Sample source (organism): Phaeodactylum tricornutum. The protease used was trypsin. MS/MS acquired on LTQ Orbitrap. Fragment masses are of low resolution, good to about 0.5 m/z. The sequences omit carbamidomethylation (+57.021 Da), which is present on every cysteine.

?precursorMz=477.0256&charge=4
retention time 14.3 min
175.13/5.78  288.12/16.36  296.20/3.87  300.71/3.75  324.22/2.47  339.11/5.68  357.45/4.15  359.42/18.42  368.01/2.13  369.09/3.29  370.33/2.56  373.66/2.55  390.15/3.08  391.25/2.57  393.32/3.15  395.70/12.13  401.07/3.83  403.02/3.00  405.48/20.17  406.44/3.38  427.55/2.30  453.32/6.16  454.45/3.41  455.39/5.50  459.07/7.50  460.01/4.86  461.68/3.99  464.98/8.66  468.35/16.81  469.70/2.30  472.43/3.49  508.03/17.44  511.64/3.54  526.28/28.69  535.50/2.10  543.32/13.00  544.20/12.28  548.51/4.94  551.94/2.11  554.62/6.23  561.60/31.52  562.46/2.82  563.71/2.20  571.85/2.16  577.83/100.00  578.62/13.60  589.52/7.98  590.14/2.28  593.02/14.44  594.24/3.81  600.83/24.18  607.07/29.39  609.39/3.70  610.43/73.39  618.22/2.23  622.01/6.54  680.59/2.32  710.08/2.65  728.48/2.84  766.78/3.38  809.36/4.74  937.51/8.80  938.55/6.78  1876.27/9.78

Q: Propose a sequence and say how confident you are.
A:
- SSAQIIKYPIITDKATR (0.99)

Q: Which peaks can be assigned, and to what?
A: 590.14 (y5), 403.02 (y7++ +IT), 508.03 (y9++ +PI), 339.11 (y9+++), 589.52 (y10++ +Y), 710.08 (y12++ +IK), 766.78 (y13++ +I), 607.07 (y16+++ +SAQ), 728.48 (b7), 600.83 (y16-H2O+++), 577.83 (y15+++ or b16+++)

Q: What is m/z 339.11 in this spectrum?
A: You are looking at y9+++ at m/z 339.11, which corresponds to the last 9 residues (PIITDKATR), charge 3+.

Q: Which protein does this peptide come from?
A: Large ribosomal subunit protein uL23c (rpl23, A0T0I0), residues 10 to 26.

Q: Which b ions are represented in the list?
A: b7.

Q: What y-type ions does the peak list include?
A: y5, y7, y9, y10, y12, y13 and y16.